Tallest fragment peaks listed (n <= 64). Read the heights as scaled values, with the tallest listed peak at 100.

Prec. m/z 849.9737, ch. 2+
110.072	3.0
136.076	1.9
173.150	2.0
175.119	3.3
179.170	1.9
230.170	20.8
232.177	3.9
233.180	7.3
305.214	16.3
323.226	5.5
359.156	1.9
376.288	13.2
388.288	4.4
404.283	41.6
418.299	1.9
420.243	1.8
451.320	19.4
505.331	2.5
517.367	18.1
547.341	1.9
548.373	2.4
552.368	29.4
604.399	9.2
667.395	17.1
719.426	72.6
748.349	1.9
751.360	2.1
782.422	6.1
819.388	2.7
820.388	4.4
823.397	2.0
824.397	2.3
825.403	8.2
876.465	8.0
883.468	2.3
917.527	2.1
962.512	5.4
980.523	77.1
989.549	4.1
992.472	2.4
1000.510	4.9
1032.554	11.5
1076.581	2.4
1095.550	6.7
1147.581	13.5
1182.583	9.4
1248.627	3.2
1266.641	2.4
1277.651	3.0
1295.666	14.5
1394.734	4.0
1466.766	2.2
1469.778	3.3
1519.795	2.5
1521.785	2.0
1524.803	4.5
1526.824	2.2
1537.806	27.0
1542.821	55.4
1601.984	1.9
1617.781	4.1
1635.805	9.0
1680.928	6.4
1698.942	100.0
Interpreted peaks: 451.32 (y1 +K[+304.2071]); 552.37 (y2 +T); 667.40 (y3 +D); 782.42 (y4 +D); 883.47 (y5 +T); 980.52 (y6 +P); 1095.55 (y7 +D); 1182.58 (y8 +S); 1295.67 (y9 +L); 404.28 (b1 +[+304.2071]-V); 517.37 (b2 +L); 604.40 (b3 +S); 719.43 (b4 +D); 917.53 (b6 +PT); 1032.55 (b7 +D); 1147.58 (b8 +D); 1248.63 (b9 +T); 962.51 (y6-H2O); 1277.65 (y9-H2O); 376.29 (a1); 1698.94 (prec); 305.21 (whole tag)
ID: [+304.2071]-VLSDPTDDTK[+304.2071]
ID confidence: confident
Elemental formula: C61[13C]14H125N13[15N]4O26; Intensity explained: 67%; Backbone bonds with an ion: 9 of 9; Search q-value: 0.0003; Measured neutral mass: 1697.933 Da

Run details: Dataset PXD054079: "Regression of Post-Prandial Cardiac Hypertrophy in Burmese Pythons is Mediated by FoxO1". organism=Python bivittatus. Recorded for this sample: material: heart ventricle tissue; mixed: pooled feeding timepoints (TMT multiplex). For digestion, trypsin was used. Instrument | Q Exactive HF-X. Processing: isotope clusters collapsed and converted to charge 1; other peaks left as measured.